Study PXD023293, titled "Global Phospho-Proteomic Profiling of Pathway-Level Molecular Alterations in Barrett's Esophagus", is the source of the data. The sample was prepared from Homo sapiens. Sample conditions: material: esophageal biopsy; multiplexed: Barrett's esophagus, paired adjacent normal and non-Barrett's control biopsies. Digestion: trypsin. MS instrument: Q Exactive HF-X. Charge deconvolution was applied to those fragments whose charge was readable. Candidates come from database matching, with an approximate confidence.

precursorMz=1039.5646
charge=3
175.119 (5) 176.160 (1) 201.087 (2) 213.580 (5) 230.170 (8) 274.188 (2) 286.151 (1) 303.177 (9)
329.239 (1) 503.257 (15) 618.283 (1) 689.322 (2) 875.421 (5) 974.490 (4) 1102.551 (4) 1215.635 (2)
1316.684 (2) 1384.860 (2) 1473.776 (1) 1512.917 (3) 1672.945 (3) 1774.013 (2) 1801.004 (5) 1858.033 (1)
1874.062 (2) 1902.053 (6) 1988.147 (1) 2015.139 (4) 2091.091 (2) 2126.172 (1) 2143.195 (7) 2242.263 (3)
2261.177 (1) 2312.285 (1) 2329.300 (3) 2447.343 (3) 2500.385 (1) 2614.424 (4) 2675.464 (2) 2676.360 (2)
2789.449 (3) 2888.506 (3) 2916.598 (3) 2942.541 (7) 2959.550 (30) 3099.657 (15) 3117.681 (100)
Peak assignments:
mz,ion
175.119,y1 +R
303.177,y2 +Q
503.257,y4 +AE
618.283,y5 +D
689.322,y6 +A
875.421,y8 +SV
974.490,y9 +V
1102.551,y10 +Q
1215.635,y11 +L
1316.684,y12 +T
2447.343,y17
2916.598,y21
201.087,b2 +AE
1384.860,b8
1512.917,b9 +Q
1672.945,b10 +C(cam)
1801.004,b11 +Q
1902.053,b12 +T
2015.139,b13 +L
2143.195,b14 +Q
2242.263,b15 +V
2329.300,b16 +S
2614.424,b19 +VAD
286.151,y2-NH3
2126.172,b14-NH3
2312.285,b16-NH3
1874.062,a12
230.170,whole tag
Proposed peptide: AEIENIK(tmt)K(tmt)QC(cam)QTLQVSVADAEQR 99%
Modifications: a TMT 6/10/11-plex tag on K7, a TMT 6/10/11-plex tag on K8 and carbamidomethylation on C10; Calculated mass: 3115.6701 Da; Precursor error: +0.6 ppm; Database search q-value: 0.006; Neutral mass: 3115.672 Da; Order not fixed by the main ion series: A1-E2, I3-I6, A20-E21